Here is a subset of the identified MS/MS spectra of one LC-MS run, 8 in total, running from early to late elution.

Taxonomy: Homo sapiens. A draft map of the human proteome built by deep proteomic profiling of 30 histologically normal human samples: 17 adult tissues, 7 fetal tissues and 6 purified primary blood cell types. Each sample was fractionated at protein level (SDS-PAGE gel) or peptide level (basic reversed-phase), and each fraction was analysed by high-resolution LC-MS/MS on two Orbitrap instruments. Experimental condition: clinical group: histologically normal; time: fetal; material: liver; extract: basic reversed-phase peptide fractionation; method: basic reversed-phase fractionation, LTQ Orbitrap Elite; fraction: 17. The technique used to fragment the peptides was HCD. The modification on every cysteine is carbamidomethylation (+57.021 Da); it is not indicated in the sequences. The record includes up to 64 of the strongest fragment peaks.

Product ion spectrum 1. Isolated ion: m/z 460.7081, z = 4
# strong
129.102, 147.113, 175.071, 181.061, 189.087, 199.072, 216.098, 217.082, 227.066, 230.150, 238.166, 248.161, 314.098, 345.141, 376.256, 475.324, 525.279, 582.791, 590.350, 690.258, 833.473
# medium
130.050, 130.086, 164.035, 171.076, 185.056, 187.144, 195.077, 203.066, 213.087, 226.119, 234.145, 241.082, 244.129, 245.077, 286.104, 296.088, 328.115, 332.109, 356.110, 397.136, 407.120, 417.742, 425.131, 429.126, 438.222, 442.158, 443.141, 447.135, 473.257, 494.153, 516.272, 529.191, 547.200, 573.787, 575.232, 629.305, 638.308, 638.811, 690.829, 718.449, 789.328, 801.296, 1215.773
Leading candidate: SQEDSEDSEDKDVKTK, secure
Mods: none | Observed mass: 1838.803 Da | Stretches of unproven order: S1-Q2, S8-E9
Peaks accounted for:
mz,ion
129.102,y1-H2O
130.086,y1-NH3
147.113,y1
175.071,internal DS-CO
185.056,internal DS-H2O
189.087,internal SE-CO
199.072,b2-NH3
203.066,internal DS
216.098,b2
217.082,internal SE
227.066,internal ED-H2O
230.150,y2-H2O
238.166,y4^2
244.129,internal DK
245.077,internal ED
248.161,y2
314.098,internal EDS-H2O
328.115,b3-NH3
332.109,internal EDS
345.141,b3
376.256,y3
442.158,b4-H2O
443.141,b4-NH3
447.135,internal DSED
475.324,y4
516.272,y9-H2O^2
525.279,y9^2
529.191,b5-H2O
547.200,b5
573.787,y10-H2O^2
582.791,y10^2
590.350,y5
638.308,y11-H2O^2
638.811,y11-H2O^2 isotope
690.829,y12^2
718.449,y6
833.473,y7

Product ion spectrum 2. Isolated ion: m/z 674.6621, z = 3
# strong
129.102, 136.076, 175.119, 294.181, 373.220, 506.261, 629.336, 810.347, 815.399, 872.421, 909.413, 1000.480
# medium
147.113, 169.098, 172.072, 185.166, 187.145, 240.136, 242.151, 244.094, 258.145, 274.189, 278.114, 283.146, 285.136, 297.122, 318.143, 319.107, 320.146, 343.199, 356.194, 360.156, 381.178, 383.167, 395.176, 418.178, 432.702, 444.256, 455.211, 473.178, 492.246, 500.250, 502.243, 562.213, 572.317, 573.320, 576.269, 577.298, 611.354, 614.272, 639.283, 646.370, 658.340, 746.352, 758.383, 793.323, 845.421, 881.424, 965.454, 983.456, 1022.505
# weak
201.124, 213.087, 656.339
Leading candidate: KEAYM(ox)GNVLQGGEGQAPTR, secure
Mods: oxidation on M5 | Observed mass: 2020.964 Da | Stretches of unproven order: K1-E2, A3-Y4, G6-N7, P17-T18
Peaks accounted for:
mz,ion
136.076,imm Y
169.098,internal AP
172.072,internal GN
175.119,y1
240.136,b2-H2O
242.151,internal LQ
244.094,internal GGE
258.145,b2
319.107,internal M(ox)GN
320.146,b5^2
356.194,y3-NH3
373.220,y3
418.178,internal M(ox)GNV
444.256,y4
455.211,b8^2
492.246,b4
572.317,y5
629.336,y6
639.283,b5
746.352,b7-CH4SO
758.383,y7
793.323,b7-NH3
810.347,b7
815.399,y8
845.421,b8-CH4SO
872.421,y9
881.424,a8
909.413,b8
983.456,y10-NH3
1000.480,y10
1022.505,b9

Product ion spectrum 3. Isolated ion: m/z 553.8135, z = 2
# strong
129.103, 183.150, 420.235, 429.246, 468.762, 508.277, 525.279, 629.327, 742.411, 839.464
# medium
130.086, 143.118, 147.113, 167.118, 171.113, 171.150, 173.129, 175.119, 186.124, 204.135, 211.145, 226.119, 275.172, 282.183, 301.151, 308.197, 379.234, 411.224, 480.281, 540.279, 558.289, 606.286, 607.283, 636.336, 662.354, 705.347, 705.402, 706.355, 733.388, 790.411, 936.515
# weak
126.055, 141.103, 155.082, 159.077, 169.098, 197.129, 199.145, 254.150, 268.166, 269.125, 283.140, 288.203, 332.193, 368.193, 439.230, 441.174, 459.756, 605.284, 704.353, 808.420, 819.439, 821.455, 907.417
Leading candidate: VAPPLAEPGAGK, secure
Mods: none | Observed mass: 1105.612 Da | Stretches of unproven order: V1-A2
Peaks accounted for:
mz,ion
129.103,y1-H2O
130.086,y1-NH3
141.103,internal AP-CO
143.118,a2
147.113,y1
155.082,internal PG
169.098,internal AP
171.113,b2
183.150,internal PL-CO
186.124,y2-H2O
204.135,y2
211.145,internal PL
226.119,internal PGA
268.166,b3
275.172,y3
282.183,internal PLA
283.140,internal PGAG
308.197,internal PPL
332.193,y4
379.234,internal APPL
411.224,internal PLAE
420.235,y9^2
429.246,y5
459.756,y10-H2O^2
468.762,y10^2
508.277,internal PPLAE
540.279,y6-H2O
558.289,y6
629.327,y7
742.411,y8
821.455,y9-H2O
839.464,y9
936.515,y10

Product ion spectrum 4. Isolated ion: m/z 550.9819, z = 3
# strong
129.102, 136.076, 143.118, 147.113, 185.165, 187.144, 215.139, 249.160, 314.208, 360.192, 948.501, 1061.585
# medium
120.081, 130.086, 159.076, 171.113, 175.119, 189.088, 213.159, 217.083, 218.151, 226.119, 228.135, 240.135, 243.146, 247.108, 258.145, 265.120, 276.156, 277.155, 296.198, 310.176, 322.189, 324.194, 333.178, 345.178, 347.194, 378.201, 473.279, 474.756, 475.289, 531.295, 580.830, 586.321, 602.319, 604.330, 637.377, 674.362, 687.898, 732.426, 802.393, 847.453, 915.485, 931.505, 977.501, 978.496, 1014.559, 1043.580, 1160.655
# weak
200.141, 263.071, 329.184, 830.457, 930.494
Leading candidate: LYTLVITDKEKAEK, secure
Mods: none | Observed mass: 1649.924 Da | Stretches of unproven order: L1-Y2
Peaks accounted for:
mz,ion
129.102,y1-H2O
130.086,y1-NH3
136.076,imm Y
147.113,y1
185.165,internal LV-CO
187.144,internal TL-CO
189.088,internal TD-CO
200.141,internal KA
213.159,internal LV
215.139,internal TL
217.083,internal TD
247.108,internal YT-H2O
249.160,a2
258.145,y2-H2O
265.120,internal YT
276.156,y2
277.155,b2
296.198,internal TLV-H2O
314.208,internal TLV
329.184,y3-H2O
345.178,internal TDK
347.194,y3
360.192,b3-H2O
378.201,b3
473.279,b4-H2O
474.756,y8^2
475.289,y4
531.295,y9^2
580.830,y10^2
586.321,y5-H2O
604.330,y5
637.377,y11^2
687.898,y12^2
732.426,y6
847.453,y7
930.494,y8-H2O
948.501,y8
1043.580,y9-H2O
1061.585,y9
1160.655,y10

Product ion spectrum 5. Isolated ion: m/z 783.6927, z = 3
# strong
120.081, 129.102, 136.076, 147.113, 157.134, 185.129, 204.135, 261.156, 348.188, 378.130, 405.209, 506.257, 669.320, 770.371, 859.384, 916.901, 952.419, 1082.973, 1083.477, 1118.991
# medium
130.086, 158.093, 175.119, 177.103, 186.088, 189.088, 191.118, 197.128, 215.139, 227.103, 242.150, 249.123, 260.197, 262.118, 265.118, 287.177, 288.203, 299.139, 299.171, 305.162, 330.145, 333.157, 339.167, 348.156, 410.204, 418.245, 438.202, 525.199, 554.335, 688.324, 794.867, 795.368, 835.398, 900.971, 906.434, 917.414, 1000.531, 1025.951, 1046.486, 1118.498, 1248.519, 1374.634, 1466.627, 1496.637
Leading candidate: LAGGFADEVDRGDEFTYTGSGGK, secure
Mods: none | Observed mass: 2348.056 Da | Stretches of unproven order: V9-D10, R11-D13, E14-F15
Peaks accounted for:
mz,ion
120.081,imm F
129.102,y1-H2O
130.086,y1-NH3
136.076,imm Y
147.113,y1
157.134,a2
185.129,b2
186.088,internal AGG
204.135,y2
242.150,b3
249.123,internal FT
261.156,y3
262.118,internal GGF
265.118,internal TY
299.171,b4
333.157,internal AGGF
348.188,y4
405.209,y5
506.257,y6
669.320,y7
770.371,y8
794.867,y15^2
795.368,y15^2 isotope
859.384,y16^2
916.901,y17^2
952.419,y18^2
1025.951,y19^2
1046.486,y10
1082.973,y21^2
1083.477,y21^2 isotope
1118.498,y22^2
1118.991,y22^2 isotope
1374.634,y13

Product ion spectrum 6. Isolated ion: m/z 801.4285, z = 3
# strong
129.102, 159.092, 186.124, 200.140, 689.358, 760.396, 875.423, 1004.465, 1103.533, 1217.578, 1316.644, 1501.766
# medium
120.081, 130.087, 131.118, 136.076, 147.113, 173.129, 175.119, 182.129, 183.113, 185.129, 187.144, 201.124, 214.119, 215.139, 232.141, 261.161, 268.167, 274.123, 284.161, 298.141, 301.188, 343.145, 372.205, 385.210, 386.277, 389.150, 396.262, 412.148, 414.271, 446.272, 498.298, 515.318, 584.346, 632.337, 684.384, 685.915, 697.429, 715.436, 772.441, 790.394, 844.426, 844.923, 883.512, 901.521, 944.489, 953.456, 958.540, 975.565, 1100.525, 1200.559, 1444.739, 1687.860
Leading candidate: KATITSLWGKVNVEDAGGETLGR, secure
Mods: none | Observed mass: 2401.264 Da | Stretches of unproven order: K1-A2, S6-L7, G18-E19, T20-L21
Peaks accounted for:
mz,ion
159.092,imm W
173.129,internal SL-CO
175.119,y1
182.129,b2-H2O
183.113,b2-NH3
186.124,internal GK
187.144,internal TI-CO
200.140,b2
201.124,internal SL
214.119,internal VN
215.139,internal TI
232.141,y2
284.161,b3-NH3
301.188,b3
372.205,internal WGK
386.277,a4
396.262,b4-H2O
414.271,b4
446.272,y4
498.298,b5-NH3
515.318,b5
584.346,b6-H2O
632.337,y6
689.358,y7
697.429,b7-H2O
715.436,b7
760.396,y8
844.426,y16^2
844.923,y16^2 isotope
875.423,y9
883.512,b8-H2O
901.521,b8
944.489,y18^2
958.540,b9
1004.465,y10
1103.533,y11
1200.559,y12-NH3
1217.578,y12
1316.644,y13
1444.739,y14
1501.766,y15

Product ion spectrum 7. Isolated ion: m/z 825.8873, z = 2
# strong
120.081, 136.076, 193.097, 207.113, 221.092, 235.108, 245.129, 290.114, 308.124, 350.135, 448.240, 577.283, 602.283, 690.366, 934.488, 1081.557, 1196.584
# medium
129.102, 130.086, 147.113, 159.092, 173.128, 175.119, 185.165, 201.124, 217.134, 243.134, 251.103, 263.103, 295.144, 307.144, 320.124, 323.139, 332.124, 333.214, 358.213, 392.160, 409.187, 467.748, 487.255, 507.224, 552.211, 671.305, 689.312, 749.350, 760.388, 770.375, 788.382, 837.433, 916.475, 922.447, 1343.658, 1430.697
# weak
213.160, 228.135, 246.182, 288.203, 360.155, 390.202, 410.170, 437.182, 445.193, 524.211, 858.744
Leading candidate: GYSFDFPFLEDSVK, secure
Mods: none | Observed mass: 1649.760 Da | Stretches of unproven order: G1-Y2
Peaks accounted for:
mz,ion
120.081,imm F
129.102,y1-H2O
130.086,y1-NH3
136.076,imm Y
147.113,y1
193.097,a2
207.113,internal SF-CO
217.134,internal FP-CO
221.092,b2
235.108,internal SF
243.134,internal LE
245.129,internal FP
246.182,y2
251.103,internal YS
263.103,internal FD
290.114,b3-H2O
308.124,b3
332.124,internal SFD-H2O
333.214,y3
350.135,internal SFD
358.213,internal PFL
360.155,internal DFP
390.202,internal FLE
410.170,internal FDF
437.182,b4-H2O
445.193,internal LEDS
448.240,y4
467.748,y8^2
487.255,internal PFLE
507.224,internal FDFP
552.211,b5-H2O
577.283,y5
602.283,internal PFLED
689.312,internal PFLEDS
690.366,y6
837.433,y7
916.475,y8-H2O
934.488,y8
1081.557,y9
1196.584,y10
1343.658,y11
1430.697,y12

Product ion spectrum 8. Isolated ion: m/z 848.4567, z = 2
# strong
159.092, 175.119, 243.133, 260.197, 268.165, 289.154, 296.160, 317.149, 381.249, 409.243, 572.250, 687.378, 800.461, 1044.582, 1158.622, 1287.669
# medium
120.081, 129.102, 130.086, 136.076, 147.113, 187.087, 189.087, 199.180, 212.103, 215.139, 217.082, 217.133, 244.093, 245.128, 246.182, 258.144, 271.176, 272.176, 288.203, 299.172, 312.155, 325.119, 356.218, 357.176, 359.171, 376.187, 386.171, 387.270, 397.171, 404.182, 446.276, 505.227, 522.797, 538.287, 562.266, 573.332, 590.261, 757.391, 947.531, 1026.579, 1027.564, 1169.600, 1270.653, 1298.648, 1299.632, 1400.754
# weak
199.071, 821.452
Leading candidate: (pyro)-QAIIENPFLNGEVIR, secure
Mods: cyclisation to pyroglutamate on the N-terminus | Observed mass: 1694.899 Da | Stretches of unproven order: Q1-I3, G11-E12
Peaks accounted for:
mz,ion
120.081,imm F
175.119,y1
212.103,internal NP
215.139,internal IE-CO
217.133,internal PF-CO
243.133,internal IE
244.093,internal EN
245.128,internal PF
268.165,a3
271.176,y2-NH3
288.203,y2
296.160,b3
356.218,internal IIE
357.176,internal IEN
359.171,internal NPF
381.249,a4
387.270,y3
409.243,b4
522.797,y9^2
538.287,b5
573.332,y5
687.378,y6
800.461,y7
947.531,y8
1026.579,y9-H2O
1027.564,y9-NH3
1044.582,y9
1158.622,y10
1270.653,y11-NH3
1287.669,y11
1400.754,y12